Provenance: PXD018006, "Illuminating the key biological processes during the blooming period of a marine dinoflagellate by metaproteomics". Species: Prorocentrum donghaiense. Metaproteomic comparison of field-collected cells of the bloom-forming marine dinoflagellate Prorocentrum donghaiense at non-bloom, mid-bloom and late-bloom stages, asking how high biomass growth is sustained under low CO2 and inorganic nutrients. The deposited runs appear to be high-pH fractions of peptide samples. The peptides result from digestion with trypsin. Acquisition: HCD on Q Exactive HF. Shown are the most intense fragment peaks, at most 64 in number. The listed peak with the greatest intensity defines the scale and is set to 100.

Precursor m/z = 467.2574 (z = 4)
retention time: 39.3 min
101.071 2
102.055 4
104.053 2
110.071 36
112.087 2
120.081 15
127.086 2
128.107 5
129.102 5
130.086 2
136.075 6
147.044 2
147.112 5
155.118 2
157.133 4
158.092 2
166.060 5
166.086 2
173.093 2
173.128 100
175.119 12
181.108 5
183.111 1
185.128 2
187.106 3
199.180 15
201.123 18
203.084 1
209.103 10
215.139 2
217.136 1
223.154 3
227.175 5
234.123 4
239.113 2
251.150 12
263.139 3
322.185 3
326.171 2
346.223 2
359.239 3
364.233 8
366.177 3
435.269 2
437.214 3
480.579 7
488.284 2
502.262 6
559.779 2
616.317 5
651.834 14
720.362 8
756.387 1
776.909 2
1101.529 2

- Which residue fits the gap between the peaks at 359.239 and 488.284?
  Between the peaks lies a gap of 129.045, matching glutamate (E), for which the residue mass is 129.043.

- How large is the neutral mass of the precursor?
  The neutral mass is 1865.000 Da, from (m/z − 1.00728) × 4.

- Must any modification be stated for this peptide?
  No, there is none to report.

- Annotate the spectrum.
  173.128 a2
110.071 Imm-H
201.123 b2
199.180 int LI-CO
651.834 y11++
251.150 int LH
175.119 y1
209.103 int HA
720.362 y12++
364.233 int ILH
480.579 y12+++
502.262 y8++
227.175 int LI
616.317 y10++
181.108 int HA-CO
157.133 int AI-CO
102.055 Imm-E
322.185 int LHA
359.239 y3
223.154 int LH-CO
437.214 int HAID
776.909 y13++
185.128 int AI
158.092 y1-NH3
435.269 int ILHA
559.779 y9++
488.284 y4
112.087 Imm-R-NH3
183.111 b2-H2O

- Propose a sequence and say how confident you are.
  {"SLILHAIDTEREELAR": "99%"}

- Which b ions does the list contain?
  b2.

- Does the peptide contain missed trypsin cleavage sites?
  Yes, 1: after R11.

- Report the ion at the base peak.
  The annotation at m/z 173.128 is a2, which stands for the first 2 residues (SL), charge 1+, minus CO.

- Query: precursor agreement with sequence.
  The deviation from the calculated m/z of 467.2574 is -0.1 ppm.